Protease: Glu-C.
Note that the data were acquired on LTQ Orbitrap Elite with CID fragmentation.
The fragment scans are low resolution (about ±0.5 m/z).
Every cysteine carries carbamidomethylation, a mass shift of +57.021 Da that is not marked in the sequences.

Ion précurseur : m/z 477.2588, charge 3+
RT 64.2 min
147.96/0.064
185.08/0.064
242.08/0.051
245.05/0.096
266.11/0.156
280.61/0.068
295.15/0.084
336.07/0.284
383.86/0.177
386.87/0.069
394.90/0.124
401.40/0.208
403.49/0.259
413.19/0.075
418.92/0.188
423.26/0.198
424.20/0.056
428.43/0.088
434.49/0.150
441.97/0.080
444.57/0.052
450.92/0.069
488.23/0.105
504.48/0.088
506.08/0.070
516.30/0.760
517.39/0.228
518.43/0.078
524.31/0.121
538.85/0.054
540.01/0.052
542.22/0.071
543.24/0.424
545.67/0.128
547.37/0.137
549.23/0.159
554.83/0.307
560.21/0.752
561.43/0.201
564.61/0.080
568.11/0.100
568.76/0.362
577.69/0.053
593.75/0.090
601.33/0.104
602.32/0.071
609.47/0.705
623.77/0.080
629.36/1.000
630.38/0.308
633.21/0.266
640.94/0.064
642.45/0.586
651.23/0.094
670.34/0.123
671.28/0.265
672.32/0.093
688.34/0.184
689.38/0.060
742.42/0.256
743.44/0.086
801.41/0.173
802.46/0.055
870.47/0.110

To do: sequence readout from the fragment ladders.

The precursor m/z of 477.2588 at charge 3+ translates to a neutral mass of 1428.755 Da.

With water plus a proton (19.018) as the starting point, the y ladder from the C-terminus reads:
y1 147.96: +128.94 = E
y2 295.15: +147.19 = F
y3 423.26: +128.11 = K/Q
y4 560.21: +136.95 = H
y5 688.34: +128.13 = K/Q
y6 801.41: +113.07 = L/I
Last y ion to whole peptide (MH+): 628.35 = a gap that this step does not resolve

With a proton (1.007) as the starting point, the b ladder from the N-terminus reads:
b? 516.30: +515.29 = a gap that this step does not resolve
b? 629.36: +113.06 = L/I
b? 742.42: +113.06 = L/I
b? 870.47: +128.05 = K/Q

That gives <515.29>LL(K/Q)H(K/Q)FE; these steps do not settle the rest. L = Leu or Ile.

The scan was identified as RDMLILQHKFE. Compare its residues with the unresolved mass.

RDML weighs 515.253, for the gap of 515.29.
Its calculated mass is 1428.755 Da, and the precursor gives 1428.755.

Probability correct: 0.99
Assigned peaks: 147.96 = y1 | 295.15 = y2 | 423.26 = y3 | 560.21 = y4 | 280.61 = y4++ | 688.34 = y5 | 801.41 = y6 | 401.40 = y6++ | 516.30 = b4 | 629.36 = b5 | 742.42 = b6 | 870.47 = b7 | 504.48 = b8++ | 568.76 = b9++ | 542.22 = y4-H2O | 543.24 = y4-NH3 | 670.34 = y5-H2O | 671.28 = y5-NH3 | 488.23 = a4 | 424.20 = y3 isotope | 517.39 = b4 isotope | 630.38 = b5 isotope | 672.32 = y5-NH3 isotope | 689.38 = y5 isotope | 743.44 = b6 isotope | 802.46 = y6 isotope